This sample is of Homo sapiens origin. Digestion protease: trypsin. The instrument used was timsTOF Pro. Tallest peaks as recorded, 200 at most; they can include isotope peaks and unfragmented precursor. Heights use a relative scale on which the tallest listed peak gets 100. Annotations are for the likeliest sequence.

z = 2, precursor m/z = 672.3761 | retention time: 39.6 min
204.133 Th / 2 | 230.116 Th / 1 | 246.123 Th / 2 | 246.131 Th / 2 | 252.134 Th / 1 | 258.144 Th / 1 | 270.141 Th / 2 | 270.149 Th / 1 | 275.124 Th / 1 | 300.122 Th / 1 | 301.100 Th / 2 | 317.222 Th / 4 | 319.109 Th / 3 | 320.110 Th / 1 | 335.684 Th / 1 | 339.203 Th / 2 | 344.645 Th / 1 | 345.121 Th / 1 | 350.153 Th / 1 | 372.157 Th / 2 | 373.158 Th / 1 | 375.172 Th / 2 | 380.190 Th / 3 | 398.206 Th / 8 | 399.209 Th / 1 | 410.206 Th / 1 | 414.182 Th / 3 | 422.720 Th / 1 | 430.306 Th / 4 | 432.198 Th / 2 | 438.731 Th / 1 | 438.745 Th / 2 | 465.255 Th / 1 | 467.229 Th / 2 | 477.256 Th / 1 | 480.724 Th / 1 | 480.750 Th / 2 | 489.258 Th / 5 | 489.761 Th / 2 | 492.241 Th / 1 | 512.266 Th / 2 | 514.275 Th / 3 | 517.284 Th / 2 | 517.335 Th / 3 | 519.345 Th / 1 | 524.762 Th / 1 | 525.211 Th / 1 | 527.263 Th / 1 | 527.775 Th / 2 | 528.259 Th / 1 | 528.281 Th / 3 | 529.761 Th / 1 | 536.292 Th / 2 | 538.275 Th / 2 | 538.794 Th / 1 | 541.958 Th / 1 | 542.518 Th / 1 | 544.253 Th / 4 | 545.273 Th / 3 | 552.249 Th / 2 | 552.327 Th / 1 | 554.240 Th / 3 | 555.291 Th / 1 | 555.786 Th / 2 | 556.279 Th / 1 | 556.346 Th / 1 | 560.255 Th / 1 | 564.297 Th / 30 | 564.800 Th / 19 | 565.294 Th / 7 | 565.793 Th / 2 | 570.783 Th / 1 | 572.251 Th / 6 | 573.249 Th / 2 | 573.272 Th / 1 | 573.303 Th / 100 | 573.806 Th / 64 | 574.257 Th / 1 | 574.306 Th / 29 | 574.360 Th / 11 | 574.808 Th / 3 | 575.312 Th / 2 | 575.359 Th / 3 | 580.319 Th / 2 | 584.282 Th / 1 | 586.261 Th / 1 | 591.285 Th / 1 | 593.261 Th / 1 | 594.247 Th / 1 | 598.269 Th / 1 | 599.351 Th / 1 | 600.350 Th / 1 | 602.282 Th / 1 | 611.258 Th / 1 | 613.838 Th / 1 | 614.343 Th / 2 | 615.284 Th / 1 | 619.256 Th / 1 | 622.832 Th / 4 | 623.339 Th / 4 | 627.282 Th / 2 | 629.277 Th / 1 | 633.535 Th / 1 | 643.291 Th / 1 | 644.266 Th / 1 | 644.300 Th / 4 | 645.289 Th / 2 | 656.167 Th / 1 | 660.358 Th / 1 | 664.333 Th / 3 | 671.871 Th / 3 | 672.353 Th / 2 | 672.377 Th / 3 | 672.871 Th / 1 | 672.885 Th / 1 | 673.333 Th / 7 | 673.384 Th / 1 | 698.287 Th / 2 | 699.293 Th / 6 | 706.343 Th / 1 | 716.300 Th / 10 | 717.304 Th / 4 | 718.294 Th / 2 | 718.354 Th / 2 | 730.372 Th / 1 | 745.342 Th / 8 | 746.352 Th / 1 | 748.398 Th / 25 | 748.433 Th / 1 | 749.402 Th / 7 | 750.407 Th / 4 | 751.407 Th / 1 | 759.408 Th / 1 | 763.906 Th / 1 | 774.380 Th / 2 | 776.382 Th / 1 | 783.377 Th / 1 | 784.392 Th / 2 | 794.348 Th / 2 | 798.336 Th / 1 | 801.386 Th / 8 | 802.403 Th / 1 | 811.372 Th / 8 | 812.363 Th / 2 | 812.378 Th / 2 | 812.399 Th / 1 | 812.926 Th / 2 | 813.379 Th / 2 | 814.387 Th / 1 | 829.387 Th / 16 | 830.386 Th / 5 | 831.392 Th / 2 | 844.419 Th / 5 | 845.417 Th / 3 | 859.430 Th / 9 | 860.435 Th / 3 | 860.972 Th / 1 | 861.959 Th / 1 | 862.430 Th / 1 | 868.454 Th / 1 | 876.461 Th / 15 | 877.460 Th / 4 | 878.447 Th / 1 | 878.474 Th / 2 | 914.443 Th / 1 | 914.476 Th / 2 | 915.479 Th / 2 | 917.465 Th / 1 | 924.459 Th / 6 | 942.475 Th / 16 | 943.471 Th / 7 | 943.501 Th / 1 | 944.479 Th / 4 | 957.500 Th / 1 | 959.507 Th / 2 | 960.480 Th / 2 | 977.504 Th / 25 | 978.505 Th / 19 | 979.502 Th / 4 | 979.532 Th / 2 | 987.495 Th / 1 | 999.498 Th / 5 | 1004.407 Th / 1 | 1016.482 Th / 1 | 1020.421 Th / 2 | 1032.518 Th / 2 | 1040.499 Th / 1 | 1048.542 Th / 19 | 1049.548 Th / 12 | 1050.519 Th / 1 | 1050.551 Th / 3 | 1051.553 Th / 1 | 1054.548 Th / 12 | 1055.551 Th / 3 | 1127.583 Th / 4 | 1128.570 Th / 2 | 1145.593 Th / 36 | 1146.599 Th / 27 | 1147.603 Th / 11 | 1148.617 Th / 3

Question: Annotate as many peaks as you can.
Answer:
y2+ +GK	204.133
y3+ +I	317.222
y4+ +L	430.306
y5+ +S	517.335
y6+ +G	574.360
y7+ +C(pam)	748.398
y8+ +Q	876.461
y8++	438.731
y9+ +T	977.504
y9++	489.258
y10+ +A	1048.542
y11+ +P	1145.593
y11++	573.303
y12++ +V	622.832
b9+	914.443
y6-H2O+	556.346
y8-NH3+	859.430
y9-H2O+	959.507
y9-NH3+	960.480
y9-NH3++	480.750
y11-H2O+	1127.583
y11-NH3+	1128.570
y11-H2O++	564.297
y12-H2O++	613.838
int. GSL	258.144
int. C(pam)GS	319.109
int. PATQC(pam)	572.251
int. C(pam)GS 13C	320.110
y9++ 13C	489.761
y11-H2O++ 13C	564.800
int. PATQC(pam) 13C	573.249
y11++ 13C	573.806
y11++ 13C2	574.306
y11++ 13C3	574.808
y6+ 13C	575.359
y12++ 13C	623.339
y7+ 13C	749.402
y7+ 13C2	750.407
y7+ 13C3	751.407
y8-NH3+ 13C	860.435
y8+ 13C	877.460
y9+ 13C	978.505
y9+ 13C2	979.502
y10+ 13C	1049.548
y10+ 13C2	1050.551
y10+ 13C3	1051.553
y11+ 13C	1146.599
y11+ 13C2	1147.603

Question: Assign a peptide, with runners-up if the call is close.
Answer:
1. VVPATQC(pam)GSLIGK | very strong

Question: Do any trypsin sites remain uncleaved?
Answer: No missed cleavages.

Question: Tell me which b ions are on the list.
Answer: b9.